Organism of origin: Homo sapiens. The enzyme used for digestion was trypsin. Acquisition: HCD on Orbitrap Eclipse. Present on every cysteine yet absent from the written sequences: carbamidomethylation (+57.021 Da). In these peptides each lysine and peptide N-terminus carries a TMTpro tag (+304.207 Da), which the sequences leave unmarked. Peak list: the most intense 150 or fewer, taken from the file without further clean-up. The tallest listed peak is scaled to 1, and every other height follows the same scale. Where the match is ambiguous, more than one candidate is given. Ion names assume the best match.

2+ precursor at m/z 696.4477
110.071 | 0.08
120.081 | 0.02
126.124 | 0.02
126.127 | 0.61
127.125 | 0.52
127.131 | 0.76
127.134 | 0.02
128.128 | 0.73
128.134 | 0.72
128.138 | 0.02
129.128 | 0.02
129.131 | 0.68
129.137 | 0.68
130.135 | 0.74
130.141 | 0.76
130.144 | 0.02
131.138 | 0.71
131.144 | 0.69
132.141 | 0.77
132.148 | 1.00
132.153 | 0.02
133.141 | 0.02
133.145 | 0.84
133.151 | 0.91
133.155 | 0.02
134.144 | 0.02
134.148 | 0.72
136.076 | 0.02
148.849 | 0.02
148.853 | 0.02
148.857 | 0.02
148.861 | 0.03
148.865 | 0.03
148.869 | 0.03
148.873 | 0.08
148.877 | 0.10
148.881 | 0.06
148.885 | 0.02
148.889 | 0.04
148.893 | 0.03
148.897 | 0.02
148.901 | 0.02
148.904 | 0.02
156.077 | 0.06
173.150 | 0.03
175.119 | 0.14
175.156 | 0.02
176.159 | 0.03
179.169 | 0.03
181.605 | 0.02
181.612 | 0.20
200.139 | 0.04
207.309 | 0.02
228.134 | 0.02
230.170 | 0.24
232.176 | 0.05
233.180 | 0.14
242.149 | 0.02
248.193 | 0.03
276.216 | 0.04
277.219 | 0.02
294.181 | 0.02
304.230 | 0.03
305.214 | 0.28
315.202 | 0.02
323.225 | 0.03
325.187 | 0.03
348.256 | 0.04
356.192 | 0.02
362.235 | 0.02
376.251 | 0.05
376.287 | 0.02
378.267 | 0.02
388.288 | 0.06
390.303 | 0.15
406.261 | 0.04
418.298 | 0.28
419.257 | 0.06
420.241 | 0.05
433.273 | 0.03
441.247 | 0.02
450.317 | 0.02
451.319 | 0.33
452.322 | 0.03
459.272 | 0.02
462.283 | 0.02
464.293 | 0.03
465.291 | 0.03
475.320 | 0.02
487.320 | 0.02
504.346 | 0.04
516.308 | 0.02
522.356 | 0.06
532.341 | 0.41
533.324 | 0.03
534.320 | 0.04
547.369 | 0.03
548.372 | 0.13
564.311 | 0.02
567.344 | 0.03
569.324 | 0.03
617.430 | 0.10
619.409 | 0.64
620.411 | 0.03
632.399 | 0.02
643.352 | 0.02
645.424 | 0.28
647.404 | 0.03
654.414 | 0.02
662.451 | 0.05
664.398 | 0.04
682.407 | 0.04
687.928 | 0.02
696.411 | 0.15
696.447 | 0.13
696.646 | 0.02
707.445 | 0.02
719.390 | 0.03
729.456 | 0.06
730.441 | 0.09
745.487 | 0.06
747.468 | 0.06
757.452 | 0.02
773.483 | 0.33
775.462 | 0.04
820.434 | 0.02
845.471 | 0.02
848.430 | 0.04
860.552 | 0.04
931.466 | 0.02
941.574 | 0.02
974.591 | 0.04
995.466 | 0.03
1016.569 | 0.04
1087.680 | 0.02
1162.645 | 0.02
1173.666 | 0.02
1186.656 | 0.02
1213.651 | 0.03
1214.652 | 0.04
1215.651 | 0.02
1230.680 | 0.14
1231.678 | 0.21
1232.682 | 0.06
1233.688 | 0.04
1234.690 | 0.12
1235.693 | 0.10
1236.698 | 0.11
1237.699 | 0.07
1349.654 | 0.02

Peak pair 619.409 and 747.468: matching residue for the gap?
The two peaks differ by 128.059; this matches glutamine (Q), residue mass 128.059.

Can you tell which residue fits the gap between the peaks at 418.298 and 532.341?
Gap of 114.043 observed, consistent with residue mass 114.043 for asparagine (N).

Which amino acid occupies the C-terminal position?
Residue: lysine (K).

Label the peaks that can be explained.
y1: 451.319
y2: 522.356
y3: 619.409
y4: 747.468
y5: 860.552
y6: 974.591
b1: 418.298
b2: 532.341
b3: 645.424
b4: 773.483
b6: 941.574
y4-H2O: 729.456
y4-NH3: 730.441
a1: 390.303
a2: 504.346
a3: 617.430
a4: 745.487
precursor-NH3^2: 687.928
precursor^2: 696.447
NI-CO internal: 200.139
NI internal: 228.134
IQ internal: 242.149
NIQ internal: 356.192
tag ion: 305.214
tag reporter: 126.124
tag reporter: 126.127
tag reporter: 127.125
tag reporter: 127.131
tag reporter: 127.134
tag reporter: 128.128
tag reporter: 128.134
tag reporter: 128.138
tag reporter: 129.128
tag reporter: 129.131
tag reporter: 129.137
tag reporter: 130.135
tag reporter: 130.141
tag reporter: 130.144
tag reporter: 131.138
tag reporter: 131.144
tag reporter: 132.141
tag reporter: 132.148
tag reporter: 132.153
tag reporter: 133.141
tag reporter: 133.145
tag reporter: 133.151
tag reporter: 133.155
tag reporter: 134.144
tag reporter: 134.148
y1 13C: 452.322
y3 13C: 620.411

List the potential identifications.
- LNIQPAK [high]

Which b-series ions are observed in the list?
b1, b2, b3, b4 and b6.

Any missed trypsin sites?
None present.

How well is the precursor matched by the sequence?
The m/z should be 696.4469 in theory, so the error is +1.1 ppm.